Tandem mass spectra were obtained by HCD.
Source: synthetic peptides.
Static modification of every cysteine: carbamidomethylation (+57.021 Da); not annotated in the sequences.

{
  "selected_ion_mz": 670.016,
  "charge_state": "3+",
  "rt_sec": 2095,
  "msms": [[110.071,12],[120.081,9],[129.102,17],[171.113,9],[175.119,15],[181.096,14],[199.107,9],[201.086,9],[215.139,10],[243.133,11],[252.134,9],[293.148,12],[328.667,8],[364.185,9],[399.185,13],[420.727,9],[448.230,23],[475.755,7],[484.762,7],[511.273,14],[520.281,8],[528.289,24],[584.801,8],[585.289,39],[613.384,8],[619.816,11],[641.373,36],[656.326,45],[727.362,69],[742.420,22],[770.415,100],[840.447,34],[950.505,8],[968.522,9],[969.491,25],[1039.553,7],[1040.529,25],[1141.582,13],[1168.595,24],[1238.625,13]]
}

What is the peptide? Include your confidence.
SRQGVLEPTAELAAHSWR (99%)

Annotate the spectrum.
110.071 [immonium H], 171.113 [int. PT-CO], 175.119 [y1], 181.096 [int. PT-H2O], 199.107 [int. PT], 201.086 [int. AE], 215.139 [int. LE-CO], 243.133 [int. LE], 293.148 [y4++], 328.667 [y5++], 364.185 [y6++], 399.185 [int. EPTA], 420.727 [y7++], 448.230 [y3], 475.755 [b9-H2O++], 484.762 [b9++], 511.273 [b10-H2O++], 520.281 [b10++], 528.289 [b5], 584.801 [b11++], 585.289 [y4], 619.816 [y11++], 641.373 [b6], 656.326 [y5], 727.362 [y6], 742.420 [a7], 770.415 [b7], 840.447 [y7], 950.505 [b9-H2O], 968.522 [b9], 969.491 [y8], 1039.553 [b10], 1040.529 [y9], 1141.582 [y10], 1168.595 [b11], 1238.625 [y11]

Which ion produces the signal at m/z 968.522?
At m/z 968.522 the ion is b9, which denotes the first 9 residues (SRQGVLEPT), charge 1+.

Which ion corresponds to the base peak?
The peak at m/z 770.415 comes from b7, that is, the first 7 residues (SRQGVLE), charge 1+.